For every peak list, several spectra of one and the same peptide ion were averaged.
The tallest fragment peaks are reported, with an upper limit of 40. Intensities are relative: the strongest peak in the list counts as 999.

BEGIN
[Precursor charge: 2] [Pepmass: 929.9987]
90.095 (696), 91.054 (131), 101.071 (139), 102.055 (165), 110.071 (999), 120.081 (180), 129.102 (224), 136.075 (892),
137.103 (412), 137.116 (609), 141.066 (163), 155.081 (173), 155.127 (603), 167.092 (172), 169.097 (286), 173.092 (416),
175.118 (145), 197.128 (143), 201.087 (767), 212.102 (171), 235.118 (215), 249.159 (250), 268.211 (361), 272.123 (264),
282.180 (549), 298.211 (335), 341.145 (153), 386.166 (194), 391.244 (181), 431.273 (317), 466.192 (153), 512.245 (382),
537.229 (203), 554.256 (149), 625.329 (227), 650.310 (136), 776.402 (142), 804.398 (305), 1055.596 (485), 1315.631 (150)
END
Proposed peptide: AEANPALHPGQSAAIYLK[Label:13C(6)15N(2)] [0.99]
Molecular formula: C77[13C]6H131N21[15N]2O25; Theoretical neutral mass: 1857.9828 Da; Explained intensity: 73%; Species: Escherichia coli; Order taken from the database: A1-E2, P5-A6, L7-H8, P9-A14
Fragment annotation: y1 (155.127); y2 (268.211); y3 (431.273); y10 (1055.596); b2 (201.087); b3 (272.123); b4 (386.166); b6 (554.256); b8 (804.398); b14 (1315.631); y1-H2O (137.116); b5-NH3 (466.192); b6-NH3 (537.229); b7-NH3 (650.310); a2 (173.092); a8 (776.402); internal-PG (155.081); internal-PA (169.097); internal-NP (212.102); internal-HP (235.118); internal-PAL (282.180); internal-PGQSAA (512.245); immonium Q (101.071); immonium E (102.055); immonium H (110.071); immonium Y (136.075)

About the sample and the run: The sample comes from Escherichia coli. Fragmentation was carried out by HCD.